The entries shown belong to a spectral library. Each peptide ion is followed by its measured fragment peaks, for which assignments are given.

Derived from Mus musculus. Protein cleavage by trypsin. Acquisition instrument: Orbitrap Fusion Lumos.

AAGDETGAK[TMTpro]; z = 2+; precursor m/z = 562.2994
579.378 [999] [y3]
451.319 [824] [y1]
680.425 [656] [y4]
522.356 [395] [y2]
143.081 [232] [b2]
230.170 [216]
175.119 [202]
244.092 [182] [internal-AGD]
115.086 [179] [a2]
173.055 [158] [internal-GD]
315.129 [158] [b4]
305.214 [151] [whole tag]
809.468 [122] [y5]
245.076 [120] [internal-DE]
200.103 [114] [b3]
302.098 [102] [internal-GDE]
388.287 [98]
110.071 [98]
213.087 [86] [internal-ET-H2O]
791.458 [81] [y5-H2O]
576.330 [67]
434.256 [63]
704.390 [61]
433.272 [58]
328.113 [55] [internal-DET-H2O]
968.484 [55]
252.097 [55]
373.135 [54] [internal-AGDE]
399.151 [54]
385.135 [53]
270.108 [52]
505.294 [51]
199.107 [51]
232.140 [51]
231.097 [48] [internal-ET]
262.151 [47]
158.092 [47]
484.224 [46]
355.124 [46]
323.225 [45]
967.489 [44]
159.076 [44] [internal-TG]
662.415 [44] [y4-H2O]
367.124 [44]
456.172 [43]
155.081 [43]
310.103 [43]
981.516 [42] [y7]
346.124 [40] [internal-DET]
647.367 [39]
217.081 [39] [internal-DE-CO]
924.491 [37] [y6]
398.166 [37]
534.320 [36]
195.076 [36]
403.145 [36] [internal-GDET]
227.102 [33]
812.321 [33]
145.060 [33] [internal-GD-CO]
810.314 [32]
226.118 [32]
185.092 [32]
966.496 [32]
171.076 [31]
Estimated confidence: firm, 99%

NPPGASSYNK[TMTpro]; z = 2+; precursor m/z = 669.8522
565.362 [999] [y2]
1127.599 [894] [y8]
451.319 [811] [y1]
184.108 [793] [a2]
250.118 [629]
728.425 [548] [y3]
815.457 [541] [y4]
155.081 [482] [internal-PG]
902.488 [459] [y5]
612.830 [453] [y9++]
305.214 [433] [whole tag]
226.118 [393] [internal-PGA]
388.287 [372]
307.140 [344]
230.170 [341]
1030.546 [326] [y7]
1069.532 [225]
125.071 [224]
1067.524 [223]
292.128 [222] [b3-NH3]
291.145 [219] [b3-H2O]
1182.556 [211]
295.140 [202]
349.150 [176] [b4-NH3]
323.171 [171] [internal-PPGA]
212.103 [166] [b2]
136.075 [161] [imm. Y]
548.335 [159] [y2-NH3]
195.076 [152] [b2-NH3]
313.150 [150] [internal-PGAS]
167.081 [128]
295.176 [120]
392.192 [112]
252.134 [109] [internal-PPG]
175.119 [106]
970.473 [105]
198.123 [104]
272.172 [103]
332.124 [103]
309.155 [102] [b3]
375.166 [101]
196.060 [96]
403.161 [95]
420.187 [94] [b5-NH3]
350.134 [91]
153.066 [89]
535.251 [87]
677.287 [87]
382.172 [86]
204.113 [81]
378.177 [79]
410.203 [75] [internal-PPGAS]
792.351 [70]
1110.572 [70] [y8-NH3]
973.526 [69] [y6]
695.297 [66]
207.076 [64]
972.481 [61]
110.071 [59]
1012.536 [59] [y7-H2O]
898.437 [58]
364.161 [55]
632.304 [54]
490.192 [53]
Estimated confidence: firm, 99%